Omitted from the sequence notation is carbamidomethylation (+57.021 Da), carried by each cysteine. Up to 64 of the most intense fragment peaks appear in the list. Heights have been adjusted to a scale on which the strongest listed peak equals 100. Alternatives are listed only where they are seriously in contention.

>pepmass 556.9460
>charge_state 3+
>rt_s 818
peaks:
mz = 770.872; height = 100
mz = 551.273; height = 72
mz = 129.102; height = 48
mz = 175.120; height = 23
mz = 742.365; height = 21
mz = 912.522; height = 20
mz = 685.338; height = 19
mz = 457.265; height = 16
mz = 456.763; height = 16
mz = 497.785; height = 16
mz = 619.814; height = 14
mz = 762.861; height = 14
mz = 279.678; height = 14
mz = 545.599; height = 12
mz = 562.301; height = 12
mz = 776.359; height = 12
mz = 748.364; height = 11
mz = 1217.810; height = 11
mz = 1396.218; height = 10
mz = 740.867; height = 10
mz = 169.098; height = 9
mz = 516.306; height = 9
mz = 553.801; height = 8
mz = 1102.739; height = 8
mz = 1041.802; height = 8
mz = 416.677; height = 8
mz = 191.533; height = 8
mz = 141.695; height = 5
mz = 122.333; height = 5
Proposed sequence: KGNMDEAHIDQVRR (prob. 0.99)
Molecular formula: C67H113N25O23S; Monoisotopic mass: 1667.8162 Da; Precursor error: -0.0 ppm; Protein's organism: Homo sapiens; Precursor neutral mass: 1667.816 Da
Labelled peaks:
y1 +R	175.120
y4++ +QVR	279.678
y8++	497.785
y9++ +E	562.301
y10++ +D	619.814
y11++ +M	685.338
y12++ +N	742.365
y13++ +G	770.872
b2-NH3	169.098
p-NH3+++	551.273

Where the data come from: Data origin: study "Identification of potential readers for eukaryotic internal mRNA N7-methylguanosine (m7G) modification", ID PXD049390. This one is from Homo sapiens. Experimental condition: strain: HepG2; material: cell lysate; extract: biotinylated RNA probe streptavidin pull-down; fraction: gel band 05. Cleavage enzyme: trypsin. What were the spectra measured on? Orbitrap Fusion Lumos.